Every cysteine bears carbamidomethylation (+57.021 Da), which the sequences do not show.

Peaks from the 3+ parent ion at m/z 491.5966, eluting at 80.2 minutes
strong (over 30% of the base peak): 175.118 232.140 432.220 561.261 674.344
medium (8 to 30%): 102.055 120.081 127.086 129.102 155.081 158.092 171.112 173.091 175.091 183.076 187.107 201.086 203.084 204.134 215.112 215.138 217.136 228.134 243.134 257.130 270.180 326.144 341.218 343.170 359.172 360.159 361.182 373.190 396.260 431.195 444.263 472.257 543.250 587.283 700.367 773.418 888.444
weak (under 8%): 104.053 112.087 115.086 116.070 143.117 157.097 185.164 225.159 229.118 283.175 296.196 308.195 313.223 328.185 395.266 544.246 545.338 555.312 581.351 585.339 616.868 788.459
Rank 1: IGVAMIDVLEAEGR, probability 99%
Chemical formula: C63H109N17O21S | Error: -1.7 ppm | Share of listed intensity explained: 80% | Cleavages seen: 12 of 13 | Measured neutral mass: 1471.768 Da | Residues the ladder does not order: I1-G2
Ion assignments:
m/z 102.055: immonium E
m/z 104.053: immonium M
m/z 112.087: immonium R-NH3
m/z 129.102: internal GV-CO
m/z 143.117: a2
m/z 157.097: internal GV
m/z 158.092: y1-NH3
m/z 171.112: b2
m/z 173.091: internal EA-CO
m/z 175.091: internal AM-CO
m/z 175.118: y1
m/z 183.076: internal EA-H2O
m/z 201.086: internal EA
m/z 203.084: internal AM
m/z 215.112: y2-NH3
m/z 215.138: internal LE-CO
m/z 228.134: internal GVA
m/z 229.118: internal ID
m/z 232.140: y2
m/z 243.134: internal LE
m/z 270.180: b3
m/z 313.223: a4
m/z 328.185: internal IDV
m/z 341.218: b4
m/z 343.170: y3-H2O
m/z 359.172: internal GVAM
m/z 360.159: internal MID
m/z 361.182: y3
m/z 431.195: internal AMID
m/z 432.220: y4
m/z 444.263: a5
m/z 472.257: b5
m/z 543.250: y5-H2O
m/z 561.261: y5
m/z 585.339: b6
m/z 674.344: y6
m/z 700.367: b7
m/z 773.418: y7
m/z 888.444: y8

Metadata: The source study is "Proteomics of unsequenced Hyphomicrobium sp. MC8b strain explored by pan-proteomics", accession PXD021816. The sample was taken from Hyphomicrobium sp. MC8b. Differential label-free shotgun proteomics of the unsequenced dichloromethane-degrading bacterium Hyphomicrobium sp. MC8b grown with dichloromethane or methanol as sole carbon source (five biological replicates each in the study), searched against a pan-proteome database of 13 Hyphomicrobium genomes. The aim was to identify proteins needed for dichloromethane degradation, notably the DcmA dehalogenase. The sample: strain: MC8b; material: cells; medium: mineral minimal medium; time: exponential phase; genome: PRJEB40967. The protease used was trypsin. Measurements were performed with Q Exactive HF as the instrument.